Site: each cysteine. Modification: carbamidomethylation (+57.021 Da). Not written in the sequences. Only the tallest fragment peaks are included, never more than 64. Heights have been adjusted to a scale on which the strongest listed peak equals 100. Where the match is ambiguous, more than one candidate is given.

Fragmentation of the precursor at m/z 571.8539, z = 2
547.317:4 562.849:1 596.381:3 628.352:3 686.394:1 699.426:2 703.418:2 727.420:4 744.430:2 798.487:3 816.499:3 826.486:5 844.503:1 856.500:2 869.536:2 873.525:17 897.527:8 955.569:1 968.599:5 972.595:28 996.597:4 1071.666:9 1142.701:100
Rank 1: AVVGLRPGFVK - high, 99%
Theoretical neutral mass: 1141.6972 Da
Error: -3.4 ppm
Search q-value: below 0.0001
Source protein: AsmA-like C-terminal domain-containing protein (Amuc_1639, B2UM15)
Residues: 160-170
Organism: Akkermansia muciniphila
Stretches of unproven order: P7-F9
Assignments:
- y5, 547.317
- prec-H2O 2+, 562.849
- b6, 596.381
- y6-NH3, 686.394
- y6, 703.418
- y7, 816.499
- y8-NH3, 856.500
- a9, 869.536
- y8, 873.525
- b9, 897.527
- y9-NH3, 955.569
- a10, 968.599
- y9, 972.595
- b10, 996.597
- y10, 1071.666
- prec, 1142.701

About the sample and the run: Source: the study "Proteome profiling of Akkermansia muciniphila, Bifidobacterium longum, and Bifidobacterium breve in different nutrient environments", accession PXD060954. The sample was sourced from Akkermansia muciniphila ATCC BAA-835. Recorded for this sample: strain: ATCC BAA-835; treatment: monoculture; medium: BHI base medium; material: cell pellet; time: 24 h. Proteolytic enzyme: trypsin. Mass spectrometer: timsTOF Pro.